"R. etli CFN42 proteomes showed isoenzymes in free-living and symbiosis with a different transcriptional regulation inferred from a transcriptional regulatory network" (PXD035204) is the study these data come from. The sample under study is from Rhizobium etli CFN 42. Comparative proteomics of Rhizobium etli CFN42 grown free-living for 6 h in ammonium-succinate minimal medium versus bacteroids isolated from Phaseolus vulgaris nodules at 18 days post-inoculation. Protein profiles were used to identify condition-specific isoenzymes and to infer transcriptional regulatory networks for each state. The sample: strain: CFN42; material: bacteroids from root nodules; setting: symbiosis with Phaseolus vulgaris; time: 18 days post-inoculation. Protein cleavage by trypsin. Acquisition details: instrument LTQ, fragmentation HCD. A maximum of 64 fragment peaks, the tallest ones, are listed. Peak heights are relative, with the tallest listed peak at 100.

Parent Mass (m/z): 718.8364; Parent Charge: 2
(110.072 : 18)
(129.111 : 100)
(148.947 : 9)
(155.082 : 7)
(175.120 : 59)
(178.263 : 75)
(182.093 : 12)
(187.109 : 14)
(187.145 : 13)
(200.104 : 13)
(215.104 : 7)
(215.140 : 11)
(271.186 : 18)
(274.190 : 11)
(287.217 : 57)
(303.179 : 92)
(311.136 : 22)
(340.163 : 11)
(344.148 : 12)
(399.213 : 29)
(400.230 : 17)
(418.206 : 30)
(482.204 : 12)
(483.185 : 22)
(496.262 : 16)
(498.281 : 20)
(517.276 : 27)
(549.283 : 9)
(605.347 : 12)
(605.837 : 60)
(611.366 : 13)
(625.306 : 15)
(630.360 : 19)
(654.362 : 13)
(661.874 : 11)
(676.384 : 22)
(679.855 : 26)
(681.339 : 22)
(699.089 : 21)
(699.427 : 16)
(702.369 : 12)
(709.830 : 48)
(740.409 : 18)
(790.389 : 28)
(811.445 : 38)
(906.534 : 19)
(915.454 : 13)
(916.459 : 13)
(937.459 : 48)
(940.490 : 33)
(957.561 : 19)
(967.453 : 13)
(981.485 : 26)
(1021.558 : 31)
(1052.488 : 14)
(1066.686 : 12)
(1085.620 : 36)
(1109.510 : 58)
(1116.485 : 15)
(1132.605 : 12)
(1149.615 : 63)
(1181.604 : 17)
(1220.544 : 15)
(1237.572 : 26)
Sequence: QAQGDFC[Carbamidomethyl]IVDQR (prob. 0.99)
Modified residues: carbamidomethylation on C7 | Molecular formula: C59H93N19O21S | Error: +4.8 ppm | Explained intensity: 35% | Bonds covered: 10 of 11 | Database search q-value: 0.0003 | Species: Rhizobium etli | Measured neutral mass: 1435.658 Da | Residues whose order the peaks leave open: Q1-A2
Interpreted peaks: 175.120 = y1; 182.093 = b2-H2O; 200.104 = b2; 303.179 = y2; 311.136 = b3-NH3; 418.206 = y3; 482.204 = b5-H2O; 483.185 = b5-NH3; 517.276 = y4; 630.360 = y5; 709.830 = precursor-H2O 2+; 790.389 = y6; 937.459 = y7; 1052.488 = y8; 1109.510 = y9; 1116.485 = b10-H2O; 1220.544 = y10-NH3; 1237.572 = y10